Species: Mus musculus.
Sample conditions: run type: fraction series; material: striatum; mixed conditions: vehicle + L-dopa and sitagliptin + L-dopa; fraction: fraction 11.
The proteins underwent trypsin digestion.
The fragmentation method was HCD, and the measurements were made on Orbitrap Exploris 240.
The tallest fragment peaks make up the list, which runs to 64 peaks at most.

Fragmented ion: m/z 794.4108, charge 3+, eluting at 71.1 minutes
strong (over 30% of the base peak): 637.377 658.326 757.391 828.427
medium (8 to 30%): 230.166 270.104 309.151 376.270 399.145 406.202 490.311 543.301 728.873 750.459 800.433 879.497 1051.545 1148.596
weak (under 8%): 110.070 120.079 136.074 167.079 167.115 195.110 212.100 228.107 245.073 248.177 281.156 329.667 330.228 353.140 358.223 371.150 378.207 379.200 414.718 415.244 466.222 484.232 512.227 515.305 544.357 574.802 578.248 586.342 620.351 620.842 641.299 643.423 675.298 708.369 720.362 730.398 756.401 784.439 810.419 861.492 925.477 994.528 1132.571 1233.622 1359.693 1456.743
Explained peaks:
y_1 376.270
y_2 490.311
y_3 637.377
y_4 750.459
y_5 879.497
y_6 994.528
y_7 1051.545
y_8 1148.596
y_8²⁺ 574.802
y_10 1359.693
y_11 1456.743
y_11²⁺ 728.873
b_1 358.223
b_2 415.244
b_3 543.301
b_4 658.326
b_5 757.391
b_6 828.427
b_7 925.477
b_10 1233.622
y_3-NH3 620.351
y_11-NH3²⁺ 720.362
b_4-NH3 641.299
b_6-H2O 810.419
a_1 330.228
a_3 515.305
a_6 800.433
internal-PP-CO 167.115
internal-PP 195.110
internal-PN 212.100
internal-DQ(deam) 245.073
internal-PGD 270.104
internal-PPN 309.151
internal-PGDQ(deam) 399.145
internal-PPPN 406.202
internal-PGDQ(deam)I 512.227
internal-PPNPGD 578.248
imm F 120.079
tag ion 230.166
Top hit: (tmt)-QGQDVAPPPNPGDQ(deam)IFNK(tmt) - secure, 99%
Modifications: a TMT 6/10/11-plex tag on the N-terminus, deamidation on Q14 and a TMT 6/10/11-plex tag on K18
Formula: C100[13C]8H167N25[15N]2O33
Calculated monoisotopic mass: 2380.2429 Da
Error: -13.6 ppm
Bonds covered: 16 of 17
Protein: Microtubule-associated protein RP/EB family member 3 (Mapre3, Q6PER3)
Position in protein: 131-148
Protein's organism: Mus musculus
Precursor neutral mass: 2380.211 Da
Stretches of unproven order: P9-N10